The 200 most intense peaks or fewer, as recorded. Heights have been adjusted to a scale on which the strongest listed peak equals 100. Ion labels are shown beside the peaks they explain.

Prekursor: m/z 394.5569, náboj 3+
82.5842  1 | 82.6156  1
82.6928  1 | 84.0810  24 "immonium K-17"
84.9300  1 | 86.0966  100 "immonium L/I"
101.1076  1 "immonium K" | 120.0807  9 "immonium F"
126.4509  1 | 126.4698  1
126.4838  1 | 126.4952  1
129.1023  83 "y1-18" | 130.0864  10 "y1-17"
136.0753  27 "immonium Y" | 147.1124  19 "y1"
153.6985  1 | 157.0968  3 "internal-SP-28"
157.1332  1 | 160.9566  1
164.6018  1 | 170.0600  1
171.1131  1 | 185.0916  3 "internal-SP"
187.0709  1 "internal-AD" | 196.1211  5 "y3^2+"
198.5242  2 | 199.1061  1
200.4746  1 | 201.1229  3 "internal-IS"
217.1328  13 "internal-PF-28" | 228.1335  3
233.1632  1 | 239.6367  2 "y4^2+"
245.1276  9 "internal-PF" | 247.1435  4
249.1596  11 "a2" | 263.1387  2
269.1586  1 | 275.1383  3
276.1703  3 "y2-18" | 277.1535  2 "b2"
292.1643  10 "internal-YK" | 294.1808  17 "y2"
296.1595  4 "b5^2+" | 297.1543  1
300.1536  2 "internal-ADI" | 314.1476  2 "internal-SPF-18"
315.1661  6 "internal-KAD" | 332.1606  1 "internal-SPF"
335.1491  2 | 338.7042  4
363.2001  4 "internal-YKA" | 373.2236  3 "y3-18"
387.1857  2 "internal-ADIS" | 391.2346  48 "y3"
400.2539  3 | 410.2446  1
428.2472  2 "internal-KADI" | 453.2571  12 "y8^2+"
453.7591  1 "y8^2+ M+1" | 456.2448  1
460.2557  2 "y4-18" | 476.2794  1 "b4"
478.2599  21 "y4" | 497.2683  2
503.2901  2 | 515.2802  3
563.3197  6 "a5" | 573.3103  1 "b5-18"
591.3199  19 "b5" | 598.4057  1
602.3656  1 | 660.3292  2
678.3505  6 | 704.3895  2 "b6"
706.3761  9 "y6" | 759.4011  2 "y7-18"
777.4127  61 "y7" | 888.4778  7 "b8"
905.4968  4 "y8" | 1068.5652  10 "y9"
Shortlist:
#1 LYKADISPFK (99%)
Mods: none
Precursor mass error: -0.3 ppm
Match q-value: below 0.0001
From protein: Uncharacterized protein (SMACR_03336, A0A8S8ZG01)
Residues: 1035-1044
Precursor neutral mass: 1180.649 Da
Order taken from the database: none

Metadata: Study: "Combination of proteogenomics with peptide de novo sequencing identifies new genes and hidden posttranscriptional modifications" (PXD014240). The sample was prepared from Sordaria macrospora. Conditions of this sample: strain: R19027 (wild type); genotype: wild type; genome: PRJNA391581; material: mycelium; time: 7 days; medium: BMM liquid medium; method: trypsin digestion, pH 8. Protease for the digest: trypsin.